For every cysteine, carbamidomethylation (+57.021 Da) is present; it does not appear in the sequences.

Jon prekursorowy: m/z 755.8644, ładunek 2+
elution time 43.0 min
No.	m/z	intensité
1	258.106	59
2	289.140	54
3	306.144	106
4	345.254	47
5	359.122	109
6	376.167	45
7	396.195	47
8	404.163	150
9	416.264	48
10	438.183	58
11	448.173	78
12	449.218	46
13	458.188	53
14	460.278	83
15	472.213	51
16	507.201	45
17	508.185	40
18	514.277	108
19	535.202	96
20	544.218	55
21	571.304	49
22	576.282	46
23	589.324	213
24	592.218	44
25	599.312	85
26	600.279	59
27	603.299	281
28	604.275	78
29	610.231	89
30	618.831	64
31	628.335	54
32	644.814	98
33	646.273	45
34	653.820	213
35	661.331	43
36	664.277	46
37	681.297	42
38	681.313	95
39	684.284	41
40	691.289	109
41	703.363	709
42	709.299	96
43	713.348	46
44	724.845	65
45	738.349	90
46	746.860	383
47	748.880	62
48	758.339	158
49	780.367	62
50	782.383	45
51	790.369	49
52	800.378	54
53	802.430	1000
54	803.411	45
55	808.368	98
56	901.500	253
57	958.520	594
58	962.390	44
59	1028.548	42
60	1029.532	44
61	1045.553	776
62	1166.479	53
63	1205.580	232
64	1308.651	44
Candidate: GFTCSGVVNEDVVK
Match probability: 99%
Competing matches: none
Mods: only the fixed ones
Error: +0.6 ppm
Share of listed intensity explained: 74%
Measured neutral mass: 1509.714 Da
Order taken from the database: G1-F2, V12-K14
Explained peaks: 306.144 b3, 345.254 y3, 359.122 internal-NED, 404.163 internal-CSGV, 458.188 internal-VNED, 460.278 y4, 514.277 y10-H2O++, 535.202 b5-H2O, 571.304 y5-H2O, 589.324 y5, 592.218 b6-H2O, 603.299 y11++, 610.231 b6, 644.814 y12-H2O++, 653.820 y12++, 691.289 b7-H2O, 703.363 y6, 709.299 b7, 746.860 precursor-H2O++, 802.430 y7, 808.368 b8, 901.500 y8, 958.520 y9, 1045.553 y10, 1166.479 b11, 1205.580 y11

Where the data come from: The sample originates from Adineta vaga. The sample: material: whole animal soluble protein extract. Protease used: trypsin. Acquisition instrument: timsTOF Pro.